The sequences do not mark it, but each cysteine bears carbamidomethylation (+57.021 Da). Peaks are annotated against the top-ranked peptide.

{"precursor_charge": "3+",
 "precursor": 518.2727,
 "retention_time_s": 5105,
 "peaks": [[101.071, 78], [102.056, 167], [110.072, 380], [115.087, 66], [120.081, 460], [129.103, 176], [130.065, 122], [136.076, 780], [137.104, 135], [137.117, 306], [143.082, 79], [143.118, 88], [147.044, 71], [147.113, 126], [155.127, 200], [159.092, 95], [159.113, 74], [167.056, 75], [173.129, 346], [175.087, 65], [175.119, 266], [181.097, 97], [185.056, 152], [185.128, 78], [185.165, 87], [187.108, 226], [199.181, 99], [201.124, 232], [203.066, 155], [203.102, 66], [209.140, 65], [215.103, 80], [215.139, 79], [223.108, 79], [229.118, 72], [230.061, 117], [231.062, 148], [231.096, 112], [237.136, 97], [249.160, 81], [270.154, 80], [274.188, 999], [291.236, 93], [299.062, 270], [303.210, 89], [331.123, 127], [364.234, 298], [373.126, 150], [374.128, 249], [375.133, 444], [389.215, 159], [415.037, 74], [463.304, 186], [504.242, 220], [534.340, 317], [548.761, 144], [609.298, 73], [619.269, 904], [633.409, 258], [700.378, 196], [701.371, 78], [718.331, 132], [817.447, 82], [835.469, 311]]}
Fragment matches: y1 = 175.119, y2 = 274.188, y3 = 389.215, y4 = 504.242, y5 = 619.269, y6 = 718.331, b3 = 364.234, b4 = 463.304, b5 = 534.340, b6 = 633.409, b8 = 835.469, a2 = 199.181, imm. H = 110.072
Plausible peptides:
1. LLHVAVSDVN(deam)DDVR (0.99)
Mods: deamidation on N10 | Mass error: +4.5 ppm | Cleavages seen: 10 of 13 | Protein match: 26S proteasome non-ATPase regulatory subunit 1 (PSMD1, Q99460) | Precursor neutral mass: 1551.796 Da

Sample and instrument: Taxon: Homo sapiens. Sample conditions: material: formalin-fixed paraffin-embedded tumor tissue; clinical group: diffuse large B-cell lymphoma; mixed: patient tumor and super-SILAC cell line standard; extract: tryptic peptides, strong anion exchange fractionation. Digestion enzyme: trypsin. Fragmentation mode: HCD.